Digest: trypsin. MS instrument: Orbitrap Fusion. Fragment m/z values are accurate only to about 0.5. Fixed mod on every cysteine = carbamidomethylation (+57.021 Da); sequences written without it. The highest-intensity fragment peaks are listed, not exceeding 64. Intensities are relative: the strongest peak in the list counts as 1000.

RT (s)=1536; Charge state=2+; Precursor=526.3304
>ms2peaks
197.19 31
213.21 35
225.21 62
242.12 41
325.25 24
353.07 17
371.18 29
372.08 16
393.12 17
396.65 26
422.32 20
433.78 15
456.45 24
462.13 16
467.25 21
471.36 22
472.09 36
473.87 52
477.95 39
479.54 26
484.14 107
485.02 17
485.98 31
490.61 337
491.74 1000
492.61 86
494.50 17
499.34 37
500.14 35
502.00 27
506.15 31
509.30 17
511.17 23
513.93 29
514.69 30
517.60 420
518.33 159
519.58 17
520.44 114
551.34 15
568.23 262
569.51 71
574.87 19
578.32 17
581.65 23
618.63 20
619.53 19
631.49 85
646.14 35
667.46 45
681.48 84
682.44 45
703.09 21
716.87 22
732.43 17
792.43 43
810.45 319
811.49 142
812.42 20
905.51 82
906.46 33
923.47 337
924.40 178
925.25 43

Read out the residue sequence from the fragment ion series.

The precursor sits at m/z 526.3304 with charge 2+, so the neutral mass is 1050.646 Da.

y series, C-terminal residue first, counted from water plus a proton (19.018):
y 471.36: +452.34 = a gap (residues unknown)
y 568.23: +96.87 = P
y 681.48: +113.25 = L/I
y 810.45: +128.97 = E
y 923.47: +113.02 = L/I
From the last y ion up to MH+: 128.18 = K/Q

b series (read from the N-terminus; start 1.007, a proton):
b 371.18: +370.17 = a gap (residues unknown)
b 484.14: +112.96 = L/I
b 905.51: +421.37 = a gap (residues unknown)
End of the b ladder to MH+ - H2O: 128.13 = K/Q

From b 905.51, y 471.36 and the neutral mass: 324.21 = a gap (residues unknown)

From these steps alone: (K/Q)LELP(324.21 Da)(K/Q). Any L could be I.

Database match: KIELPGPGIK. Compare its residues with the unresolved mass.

Gap 324.21 -> GPGI (324.180)
The peptide's calculated mass is 1050.644 Da.

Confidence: very strong, 99%
Explained peaks: 471.36 (y5); 568.23 (y6); 681.48 (y7); 810.45 (y8); 923.47 (y9); 371.18 (b3); 484.14 (b4); 905.51 (b9); 225.21 (b2-17); 467.25 (b4-17); 517.60 (parent-18^2); 485.02 (b4 M+1); 682.44 (y7 M+1); 811.49 (y8 M+1); 924.40 (y9 M+1)